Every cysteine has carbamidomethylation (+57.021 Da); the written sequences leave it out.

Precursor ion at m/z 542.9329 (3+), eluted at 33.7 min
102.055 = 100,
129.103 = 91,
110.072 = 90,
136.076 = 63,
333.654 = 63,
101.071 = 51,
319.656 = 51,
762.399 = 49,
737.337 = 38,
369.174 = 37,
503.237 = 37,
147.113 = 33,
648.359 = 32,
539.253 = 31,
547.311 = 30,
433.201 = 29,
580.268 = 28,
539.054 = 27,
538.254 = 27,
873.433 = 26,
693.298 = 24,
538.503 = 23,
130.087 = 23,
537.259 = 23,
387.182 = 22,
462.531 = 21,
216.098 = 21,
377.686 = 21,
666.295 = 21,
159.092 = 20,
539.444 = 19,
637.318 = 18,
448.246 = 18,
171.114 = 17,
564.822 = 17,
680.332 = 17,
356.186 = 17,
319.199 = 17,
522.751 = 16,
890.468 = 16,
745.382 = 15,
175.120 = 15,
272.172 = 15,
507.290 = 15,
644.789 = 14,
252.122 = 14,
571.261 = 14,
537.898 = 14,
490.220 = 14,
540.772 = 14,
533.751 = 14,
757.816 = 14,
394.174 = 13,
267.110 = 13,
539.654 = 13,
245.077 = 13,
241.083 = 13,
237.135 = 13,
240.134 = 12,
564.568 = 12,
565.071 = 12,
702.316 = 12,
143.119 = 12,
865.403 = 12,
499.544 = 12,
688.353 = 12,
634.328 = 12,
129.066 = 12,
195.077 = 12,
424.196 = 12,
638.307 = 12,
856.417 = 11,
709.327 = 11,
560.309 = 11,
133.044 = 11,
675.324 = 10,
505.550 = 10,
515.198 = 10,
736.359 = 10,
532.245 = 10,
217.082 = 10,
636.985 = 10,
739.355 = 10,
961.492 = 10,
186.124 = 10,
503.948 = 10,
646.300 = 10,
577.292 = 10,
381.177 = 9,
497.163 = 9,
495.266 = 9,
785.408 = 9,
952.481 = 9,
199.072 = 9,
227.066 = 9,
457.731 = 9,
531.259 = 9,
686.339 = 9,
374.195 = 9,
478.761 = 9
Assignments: 147.113 is y1, 319.199 is y3, 448.246 is y4, 547.311 is y5, 648.359 is y6, 762.399 is y7, 890.468 is y8, 961.492 is y9, 745.382 is y13²⁺, 237.135 is b2, 374.195 is b3, 503.237 is b4, 252.122 is b4²⁺, 666.295 is b5, 333.654 is b5²⁺, 737.337 is b6, 369.174 is b6²⁺, 865.403 is b7, 433.201 is b7²⁺, 490.220 is b8²⁺, 129.103 is y1-H2O, 130.087 is y1-NH3, 873.433 is y8-NH3, 736.359 is y13-H2O²⁺, 356.186 is b3-H2O, 424.196 is b7-H2O²⁺, 646.300 is b11-NH3²⁺, 638.307 is a5, 537.259 is precursor-NH3³⁺, 101.071 is Q immonium, 102.055 is E immonium, 110.072 is H immonium, 136.076 is Y immonium
Interpretation: HVHEYAQNTVETAK (confident)
Modified residues: none | Elemental formula: C70H107N21O24 | Precursor error: -1.8 ppm | Intensity explained: 51% | Backbone bonds with an ion: 12 of 13 | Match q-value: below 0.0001 | Neutral mass: 1625.777 Da | Stretches of unproven order: T12-A13

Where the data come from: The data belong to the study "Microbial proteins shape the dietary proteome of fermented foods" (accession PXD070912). Recorded for this sample: material: tempeh; extract: SDS lysate, S-Trap tryptic peptides. The peptides result from digestion with trypsin. Acquisition: HCD on Orbitrap Exploris 480.